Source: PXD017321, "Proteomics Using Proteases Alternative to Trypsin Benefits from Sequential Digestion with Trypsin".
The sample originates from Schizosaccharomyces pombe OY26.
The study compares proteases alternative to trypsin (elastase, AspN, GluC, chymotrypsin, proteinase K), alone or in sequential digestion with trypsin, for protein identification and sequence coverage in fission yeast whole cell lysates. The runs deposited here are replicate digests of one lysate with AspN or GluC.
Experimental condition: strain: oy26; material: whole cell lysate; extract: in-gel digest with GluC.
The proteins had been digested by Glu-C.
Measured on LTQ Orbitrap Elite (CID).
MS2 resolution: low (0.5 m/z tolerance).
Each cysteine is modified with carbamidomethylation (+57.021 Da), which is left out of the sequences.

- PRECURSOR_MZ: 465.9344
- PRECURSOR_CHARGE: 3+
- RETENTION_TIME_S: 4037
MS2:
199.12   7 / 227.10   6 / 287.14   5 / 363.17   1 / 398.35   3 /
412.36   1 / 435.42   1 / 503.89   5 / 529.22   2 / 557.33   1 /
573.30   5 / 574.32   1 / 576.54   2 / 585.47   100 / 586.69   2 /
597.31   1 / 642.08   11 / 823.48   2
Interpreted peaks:
mz,ion
199.12,a2
227.10,b2
287.14,y5²⁺
363.17,y3
503.89,y9²⁺
573.30,y5
574.32,y5 13C
576.54,y10-H2O²⁺
585.47,y10²⁺
642.08,y11²⁺
823.48,b7
Proposed peptide: ILYGKTFPISKE (confidence 90%)
Modified residues: none
Chemical formula: C67H106N14O18
Theoretical neutral mass: 1394.7810 Da
Error: +0.3 ppm
Share of listed intensity explained: 93%
Source protein: Pyruvate dehydrogenase E1 component subunit beta, mitochondrial (pdb1, Q09171)
Protein positions: 209-220
Taxon: Schizosaccharomyces pombe
Residues whose order the peaks leave open: G4-F7, P8-I9, S10-E12